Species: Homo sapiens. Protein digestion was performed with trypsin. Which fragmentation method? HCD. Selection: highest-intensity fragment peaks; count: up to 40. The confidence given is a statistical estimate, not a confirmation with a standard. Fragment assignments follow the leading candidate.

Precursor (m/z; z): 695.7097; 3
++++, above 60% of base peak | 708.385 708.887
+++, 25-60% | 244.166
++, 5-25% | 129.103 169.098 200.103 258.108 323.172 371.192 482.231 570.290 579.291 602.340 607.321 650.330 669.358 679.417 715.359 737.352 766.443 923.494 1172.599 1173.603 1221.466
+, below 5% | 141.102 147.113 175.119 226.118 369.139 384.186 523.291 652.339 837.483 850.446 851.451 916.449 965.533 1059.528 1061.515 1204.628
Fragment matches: 147.113 [y_1] | 244.166 [y_2] | 679.417 [y_6] | 766.443 [y_7] | 837.483 [y_8] | 965.533 [y_9] | 708.385 [y_13^2+] | 200.103 [b_2] | 570.290 [b_5] | 669.358 [b_6] | 129.103 [y_1-H2O] | 1204.628 [y_11-NH3] | 323.172 [int(PPQ)] | 371.192 [int(QEL)] | 384.186 [int(QASP)] | 579.291 [int(PPQQQ)] | 650.330 [int(PPQQQA)] | 708.887 [y_13^2+ isotope]
Plausible peptides:
  AQQELVPPQQQASPPQLPK at M+1: 90%
Formula: C92H150N26O29
Calculated mass: 2083.1062 Da
Share of listed intensity explained: 70%
Stretches of unproven order: A1-Q2, Q3-L5, P7-Q10, P14-L17